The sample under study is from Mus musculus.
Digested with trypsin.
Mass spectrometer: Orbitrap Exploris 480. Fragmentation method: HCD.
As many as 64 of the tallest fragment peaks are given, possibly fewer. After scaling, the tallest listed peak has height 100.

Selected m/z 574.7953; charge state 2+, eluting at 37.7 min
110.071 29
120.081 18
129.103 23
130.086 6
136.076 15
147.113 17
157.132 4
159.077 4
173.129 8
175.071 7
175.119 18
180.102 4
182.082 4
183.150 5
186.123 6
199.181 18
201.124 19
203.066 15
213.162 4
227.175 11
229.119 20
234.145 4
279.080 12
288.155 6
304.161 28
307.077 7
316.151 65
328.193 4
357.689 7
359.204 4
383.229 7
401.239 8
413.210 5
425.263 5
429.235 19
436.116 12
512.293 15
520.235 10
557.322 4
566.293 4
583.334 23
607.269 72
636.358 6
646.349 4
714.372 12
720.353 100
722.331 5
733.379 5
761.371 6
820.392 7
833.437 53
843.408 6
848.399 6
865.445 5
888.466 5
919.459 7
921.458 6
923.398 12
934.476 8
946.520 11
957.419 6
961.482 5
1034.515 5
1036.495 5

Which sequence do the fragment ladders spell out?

With a charge of 2+, the precursor at m/z 574.7953 amounts to 1147.576 Da as a neutral molecule.

Reading from the C-terminal end, the y series starts at water plus a proton (19.018):
y1 175.119: +156.101 = R
y2 304.161: +129.042 = E
y4 520.235: +216.074 = a gap that may be D + T, or E + S (this step gives no order)
y5 607.269: +87.034 = S
y6 720.353: +113.084 = L/I
y7 833.437: +113.084 = L/I
y8 946.520: +113.083 = L/I
Spacing between the final y ion and MH+: 202.06 = a gap that may be A + M, or D + S (this step gives no order)

Here is the b series, read from the N-terminus and starting from a proton (1.007):
b2 203.066: +202.059 = a gap that may be A + M, or D + S (this step gives no order)
b3 316.151: +113.085 = L/I
b4 429.235: +113.084 = L/I

That gives <gap 202.059>LLLS<gap 216.074>ER; these steps do not settle the rest. L = Leu or Ile.

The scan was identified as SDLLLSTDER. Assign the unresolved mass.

Gap 202.059 -> SD (202.059)
Gap 216.074 -> TD (216.075)
The whole peptide comes to 1147.572 Da, against 1147.576 measured.

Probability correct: 99%
Fragment ions:
y(6)	720.35
y(5)	607.27
b(3)	316.15
y(7)	833.44
y(2)	304.16
int. DL	229.12
b(4)	429.24
int. LS	201.12
int. LL-CO	199.18
y(1)	175.12
b(2)	203.07
int. LL	227.18
y(8)	946.52
y(4)	520.24
int. LS-CO	173.13
a(4)	401.24
a(2)	175.07
a(3)	288.16